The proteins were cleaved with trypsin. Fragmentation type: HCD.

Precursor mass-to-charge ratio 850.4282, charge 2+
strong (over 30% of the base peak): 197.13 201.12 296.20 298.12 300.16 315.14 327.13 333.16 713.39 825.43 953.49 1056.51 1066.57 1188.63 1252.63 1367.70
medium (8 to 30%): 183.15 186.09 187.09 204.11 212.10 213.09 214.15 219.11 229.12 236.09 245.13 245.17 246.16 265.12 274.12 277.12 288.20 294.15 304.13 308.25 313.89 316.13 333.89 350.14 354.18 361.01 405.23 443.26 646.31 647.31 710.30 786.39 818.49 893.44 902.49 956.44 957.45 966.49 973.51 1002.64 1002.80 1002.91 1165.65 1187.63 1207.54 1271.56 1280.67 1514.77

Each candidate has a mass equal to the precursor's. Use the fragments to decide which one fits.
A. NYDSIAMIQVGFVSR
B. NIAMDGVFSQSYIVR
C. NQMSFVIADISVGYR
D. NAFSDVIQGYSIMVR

D, peptide NAFSDVIQGYSIMVR. b and y ions matched: 0 for A, 0 for B, 0 for C and 10 for D.

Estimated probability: 99%
Fragment matches: 186.09 = b2, 315.14 = b3-H2O, 316.13 = b3-NH3, 333.16 = b3, 350.14 = internal FSD, 405.23 = y3, 825.43 = y7, 953.49 = y8, 1066.57 = y9, 1165.65 = y10, 1280.67 = y11, 1367.70 = y12, 1514.77 = y13